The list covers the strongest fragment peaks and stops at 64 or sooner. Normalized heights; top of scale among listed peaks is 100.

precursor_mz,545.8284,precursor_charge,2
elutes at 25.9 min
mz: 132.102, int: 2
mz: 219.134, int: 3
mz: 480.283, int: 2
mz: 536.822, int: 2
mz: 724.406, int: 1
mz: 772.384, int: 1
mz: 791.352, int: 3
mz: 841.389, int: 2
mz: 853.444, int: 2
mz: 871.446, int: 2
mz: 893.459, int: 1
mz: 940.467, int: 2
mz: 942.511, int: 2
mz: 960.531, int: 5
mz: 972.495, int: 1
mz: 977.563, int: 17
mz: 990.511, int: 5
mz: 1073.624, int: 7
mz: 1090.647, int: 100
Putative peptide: LPRGHRLEL (0.90)
Chemical formula: C48H83N17O12 | Precursor error: +1.4 ppm | Matched intensity: 81% | Backbone bonds with an ion: 3 of 8 | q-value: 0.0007 | Protein match: Transcription factor 19 (TCF19, Q9Y242) | Protein's organism: Homo sapiens | Precursor neutral mass: 1089.642 Da
Fragment matches:
132.102  y1+
480.283  b8++
536.822  precursor-H2O++
724.406  y6+
942.511  b8-NH3+
960.531  y8-NH3+
977.563  y8+
1090.647  precursor+

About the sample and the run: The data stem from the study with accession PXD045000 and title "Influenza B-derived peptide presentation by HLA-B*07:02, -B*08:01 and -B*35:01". Organism(s): Homo sapiens. These are peptides measured without any protease digest. What were the spectra measured on? Q Exactive.